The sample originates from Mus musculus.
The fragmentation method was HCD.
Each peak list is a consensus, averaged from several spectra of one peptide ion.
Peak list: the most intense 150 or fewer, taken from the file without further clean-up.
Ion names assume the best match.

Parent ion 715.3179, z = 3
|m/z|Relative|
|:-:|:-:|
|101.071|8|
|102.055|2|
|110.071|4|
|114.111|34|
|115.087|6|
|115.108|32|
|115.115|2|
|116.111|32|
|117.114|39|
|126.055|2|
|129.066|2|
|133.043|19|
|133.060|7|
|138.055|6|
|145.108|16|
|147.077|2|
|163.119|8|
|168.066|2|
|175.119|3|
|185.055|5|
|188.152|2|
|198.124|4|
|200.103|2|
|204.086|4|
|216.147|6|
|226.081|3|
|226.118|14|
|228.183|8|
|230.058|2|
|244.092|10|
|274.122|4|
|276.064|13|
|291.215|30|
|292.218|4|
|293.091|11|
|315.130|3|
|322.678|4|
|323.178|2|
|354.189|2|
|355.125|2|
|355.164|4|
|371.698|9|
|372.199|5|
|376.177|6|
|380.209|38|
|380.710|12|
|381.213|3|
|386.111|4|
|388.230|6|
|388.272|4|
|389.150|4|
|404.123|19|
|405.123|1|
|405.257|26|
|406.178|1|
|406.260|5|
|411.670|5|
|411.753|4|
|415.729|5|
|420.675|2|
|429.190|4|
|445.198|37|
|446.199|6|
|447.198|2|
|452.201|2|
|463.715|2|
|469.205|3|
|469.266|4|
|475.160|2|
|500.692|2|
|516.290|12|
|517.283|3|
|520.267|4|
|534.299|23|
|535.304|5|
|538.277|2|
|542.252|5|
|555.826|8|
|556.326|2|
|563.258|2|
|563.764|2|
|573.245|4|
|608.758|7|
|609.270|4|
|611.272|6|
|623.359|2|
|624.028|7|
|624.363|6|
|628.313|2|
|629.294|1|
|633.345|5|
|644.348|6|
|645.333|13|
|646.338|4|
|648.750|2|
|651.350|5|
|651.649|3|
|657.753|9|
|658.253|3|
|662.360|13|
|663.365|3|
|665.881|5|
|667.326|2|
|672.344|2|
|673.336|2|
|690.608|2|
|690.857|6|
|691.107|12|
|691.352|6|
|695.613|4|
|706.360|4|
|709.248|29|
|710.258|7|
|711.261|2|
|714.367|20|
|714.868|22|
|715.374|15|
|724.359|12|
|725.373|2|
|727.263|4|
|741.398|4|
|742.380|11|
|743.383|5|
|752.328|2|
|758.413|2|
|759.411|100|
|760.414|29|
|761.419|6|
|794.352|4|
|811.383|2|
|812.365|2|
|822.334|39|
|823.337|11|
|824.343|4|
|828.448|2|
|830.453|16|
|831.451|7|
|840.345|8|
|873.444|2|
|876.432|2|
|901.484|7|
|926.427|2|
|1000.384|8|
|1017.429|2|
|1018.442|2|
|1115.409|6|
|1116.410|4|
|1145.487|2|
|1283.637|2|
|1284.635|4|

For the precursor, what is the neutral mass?
Mass (neutral) 2142.932 Da, computed as (m/z − 1.00728) × 3.

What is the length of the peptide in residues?
Length: 16 residues.

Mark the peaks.
291.215: y1; 405.257: y2; 534.299: y3; 662.360: y4; 759.411: y5; 380.209: y5^2; 830.453: y6; 415.729: y6^2; 901.484: y7; 216.147: b1; 376.177: b2; 727.263: b5; 840.345: b6; 1000.384: b7; 1115.409: b8; 388.230: y2-NH3; 516.290: y3-H2O; 517.283: y3-NH3; 644.348: y4-H2O; 645.333: y4-NH3; 322.678: y4-H2O^2; 741.398: y5-H2O; 371.698: y5-NH3^2; 445.198: b3-H3PO4; 542.252: b4-H3PO4; 629.294: b5-H3PO4; 709.248: b5-H2O; 742.380: b6-H3PO4; 822.334: b6-H2O; 1017.429: b8-H3PO4; 1145.487: b9-H3PO4; 188.152: a1; 198.124: PQ-CO internal; 200.103: QA internal; 226.118: PQ internal; 244.092: DQ internal; 274.122: LC[Carbamidomethyl] internal; 276.064: C[Carbamidomethyl]D internal; 315.130: DQA internal; 355.164: PQE internal; 389.150: LC[Carbamidomethyl]D internal; 404.123: C[Carbamidomethyl]DQ internal; 469.205: PQEN internal; 475.160: C[Carbamidomethyl]DQA internal; 101.071: imm(Q); 102.055: imm(E); 133.043: imm(C(cam)); 145.108: cleaved tag; 114.111: reporter ion; 115.108: reporter ion; 115.115: reporter ion; 116.111: reporter ion; 117.114: reporter ion; 292.218: y1 iso1; 323.178: y4-H2O^2 iso1; 372.199: y5-NH3^2 iso1; 380.710: y5^2 iso1; 381.213: y5^2 iso2; 405.123: C[Carbamidomethyl]DQ internal iso1; 406.260: y2 iso1; 446.199: b3-H3PO4 iso1; 447.198: b3-H3PO4 iso2; 535.304: y3 iso1; 646.338: y4-NH3 iso1; 663.365: y4 iso1; 710.258: b5-H2O iso1; 711.261: b5-H2O iso2; 743.383: b6-H3PO4 iso1; 760.414: y5 iso1; 761.419: y5 iso2; 823.337: b6-H2O iso1; 824.343: b6-H2O iso2; 831.451: y6 iso1; 1018.442: b8-H3PO4 iso1; 1116.410: b8 iso1

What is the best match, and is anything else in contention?
[iTRAQ4plex]-AC[Carbamidomethyl]S[Phospho]PSLC[Carbamidomethyl]DQAAPQENK[iTRAQ4plex]
Confidence: 99%
Other possibilities: nothing close

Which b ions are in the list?
b1, b2, b5, b6, b7 and b8.